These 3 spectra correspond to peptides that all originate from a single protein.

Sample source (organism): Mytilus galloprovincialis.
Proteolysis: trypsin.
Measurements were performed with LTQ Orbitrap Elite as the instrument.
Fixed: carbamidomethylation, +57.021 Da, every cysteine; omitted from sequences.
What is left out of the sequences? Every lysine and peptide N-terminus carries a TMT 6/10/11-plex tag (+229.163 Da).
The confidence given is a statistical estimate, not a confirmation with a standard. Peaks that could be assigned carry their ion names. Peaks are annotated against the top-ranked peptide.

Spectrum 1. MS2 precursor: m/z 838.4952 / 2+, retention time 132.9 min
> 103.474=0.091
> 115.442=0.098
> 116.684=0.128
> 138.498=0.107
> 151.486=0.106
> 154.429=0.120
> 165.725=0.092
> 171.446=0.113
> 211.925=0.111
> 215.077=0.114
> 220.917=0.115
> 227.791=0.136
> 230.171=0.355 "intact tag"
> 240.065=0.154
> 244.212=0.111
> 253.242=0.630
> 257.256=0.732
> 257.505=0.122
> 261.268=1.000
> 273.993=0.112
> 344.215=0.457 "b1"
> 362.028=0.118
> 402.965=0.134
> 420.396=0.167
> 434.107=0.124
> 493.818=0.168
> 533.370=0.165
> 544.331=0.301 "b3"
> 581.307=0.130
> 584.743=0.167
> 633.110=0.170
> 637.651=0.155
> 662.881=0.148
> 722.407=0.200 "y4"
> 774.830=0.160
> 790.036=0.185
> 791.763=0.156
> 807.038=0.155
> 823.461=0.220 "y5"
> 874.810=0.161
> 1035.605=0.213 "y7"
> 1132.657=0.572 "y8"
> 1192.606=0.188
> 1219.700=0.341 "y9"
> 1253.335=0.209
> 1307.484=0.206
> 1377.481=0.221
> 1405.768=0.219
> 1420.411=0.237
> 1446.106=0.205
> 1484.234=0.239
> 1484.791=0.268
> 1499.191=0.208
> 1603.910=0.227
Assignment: NLSPVLTNMTK [99%]

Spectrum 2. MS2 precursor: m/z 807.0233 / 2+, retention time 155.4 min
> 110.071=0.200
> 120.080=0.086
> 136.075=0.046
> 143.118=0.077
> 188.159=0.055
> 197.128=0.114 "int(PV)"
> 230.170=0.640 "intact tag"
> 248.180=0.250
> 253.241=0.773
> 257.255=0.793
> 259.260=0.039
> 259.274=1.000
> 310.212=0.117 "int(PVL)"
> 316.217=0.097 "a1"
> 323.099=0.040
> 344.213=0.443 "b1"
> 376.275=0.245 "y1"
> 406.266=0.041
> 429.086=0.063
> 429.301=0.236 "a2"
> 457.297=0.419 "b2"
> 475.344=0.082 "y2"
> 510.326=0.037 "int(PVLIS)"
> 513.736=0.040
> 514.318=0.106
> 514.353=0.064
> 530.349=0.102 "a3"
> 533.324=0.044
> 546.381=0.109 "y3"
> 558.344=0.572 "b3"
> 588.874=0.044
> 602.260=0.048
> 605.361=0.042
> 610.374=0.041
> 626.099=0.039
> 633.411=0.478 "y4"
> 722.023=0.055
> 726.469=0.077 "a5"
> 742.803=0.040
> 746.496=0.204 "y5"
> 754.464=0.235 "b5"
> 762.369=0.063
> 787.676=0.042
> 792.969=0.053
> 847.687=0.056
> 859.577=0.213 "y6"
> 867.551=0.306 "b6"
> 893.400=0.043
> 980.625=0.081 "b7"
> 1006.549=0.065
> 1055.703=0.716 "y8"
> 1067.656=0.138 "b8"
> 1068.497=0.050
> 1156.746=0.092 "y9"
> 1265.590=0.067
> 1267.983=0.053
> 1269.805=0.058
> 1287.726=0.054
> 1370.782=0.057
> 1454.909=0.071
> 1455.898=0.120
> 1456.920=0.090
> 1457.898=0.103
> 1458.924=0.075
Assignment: NLTPVLISAVK [99%]

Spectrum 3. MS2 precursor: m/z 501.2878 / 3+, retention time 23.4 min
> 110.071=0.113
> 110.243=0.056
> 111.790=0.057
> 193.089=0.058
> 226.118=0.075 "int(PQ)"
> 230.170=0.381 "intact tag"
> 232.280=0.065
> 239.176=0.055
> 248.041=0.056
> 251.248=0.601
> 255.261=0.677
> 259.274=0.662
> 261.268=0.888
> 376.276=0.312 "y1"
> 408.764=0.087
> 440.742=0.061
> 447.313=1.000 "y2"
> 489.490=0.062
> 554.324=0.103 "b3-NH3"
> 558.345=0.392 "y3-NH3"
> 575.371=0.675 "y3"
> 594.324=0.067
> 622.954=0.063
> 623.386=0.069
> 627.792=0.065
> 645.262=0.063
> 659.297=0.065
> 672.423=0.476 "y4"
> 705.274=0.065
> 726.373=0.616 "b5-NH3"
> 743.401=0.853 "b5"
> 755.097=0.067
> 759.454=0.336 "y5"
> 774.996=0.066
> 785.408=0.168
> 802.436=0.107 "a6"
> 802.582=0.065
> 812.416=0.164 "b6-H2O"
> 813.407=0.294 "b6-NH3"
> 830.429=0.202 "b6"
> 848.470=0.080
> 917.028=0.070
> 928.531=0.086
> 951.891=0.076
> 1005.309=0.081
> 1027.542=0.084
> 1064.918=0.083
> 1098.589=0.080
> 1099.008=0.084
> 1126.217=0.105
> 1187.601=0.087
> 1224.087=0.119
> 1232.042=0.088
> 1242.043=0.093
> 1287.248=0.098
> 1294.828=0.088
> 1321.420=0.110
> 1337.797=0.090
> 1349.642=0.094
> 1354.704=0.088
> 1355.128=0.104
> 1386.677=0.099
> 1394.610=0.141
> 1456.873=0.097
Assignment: RGQGDSPQAK [99%]

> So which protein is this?
Vinculin (MGAL_10B058989, A0A8B6BJ49).

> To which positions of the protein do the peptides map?
NLSPVLTNMTK (162-172), NLTPVLISAVK (199-209), RGQGDSPQAK (453-462).

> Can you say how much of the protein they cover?
The coverage comes to 32 of 972 residues, or 3%.